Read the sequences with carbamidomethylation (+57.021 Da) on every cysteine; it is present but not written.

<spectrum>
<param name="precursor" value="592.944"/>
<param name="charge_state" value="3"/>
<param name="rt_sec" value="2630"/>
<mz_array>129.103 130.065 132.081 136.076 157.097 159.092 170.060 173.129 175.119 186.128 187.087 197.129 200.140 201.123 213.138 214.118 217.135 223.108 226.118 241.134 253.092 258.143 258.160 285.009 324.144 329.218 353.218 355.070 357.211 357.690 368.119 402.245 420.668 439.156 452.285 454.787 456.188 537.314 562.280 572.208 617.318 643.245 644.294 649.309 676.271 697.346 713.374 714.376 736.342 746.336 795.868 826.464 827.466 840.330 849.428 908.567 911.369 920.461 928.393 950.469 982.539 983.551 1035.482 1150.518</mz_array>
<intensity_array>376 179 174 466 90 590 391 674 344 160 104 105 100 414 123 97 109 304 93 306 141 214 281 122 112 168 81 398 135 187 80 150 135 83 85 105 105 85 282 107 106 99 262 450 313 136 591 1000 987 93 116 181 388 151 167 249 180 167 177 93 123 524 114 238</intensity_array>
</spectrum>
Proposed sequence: WVGFHDDALSSCNLR
Match probability: 99%
PTMs: only the fixed ones | Monoisotopic mass: 1775.8050 Da | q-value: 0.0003 | Protein match: Uncharacterized protein (BJF96_g1741, A0AA45AQG4) | Residues: 247-261 | Taxon: Verticillium dahliae | Measured neutral mass: 1775.810 Da
Ions assigned:
- imm. W, 159.092
- y(1), 175.119
- a(2), 258.160
- int. HDD, 368.119
- y(3), 402.245
- int. HDDA, 439.156
- y(4), 562.280
- y(11)(2+), 644.294
- y(5), 649.309
- y(6), 736.342
- y(13)(2+), 746.336
- y(14)(2+), 795.868
- y(7), 849.428
- y(8), 920.461
- b(8), 928.393
- y(9), 1035.482
- y(10), 1150.518

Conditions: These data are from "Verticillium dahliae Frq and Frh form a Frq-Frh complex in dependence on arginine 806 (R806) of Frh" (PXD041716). The biological material was derived from Verticillium dahliae JR2. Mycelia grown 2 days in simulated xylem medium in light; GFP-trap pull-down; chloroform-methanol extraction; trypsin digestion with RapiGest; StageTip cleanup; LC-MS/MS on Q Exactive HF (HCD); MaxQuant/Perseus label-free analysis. The sample: strain: JR2; material: mycelium; medium: simulated xylem medium (liquid); time: 2 days. Peptides were generated by digestion with trypsin. The spectra come from Q Exactive HF, and fragmentation was by HCD.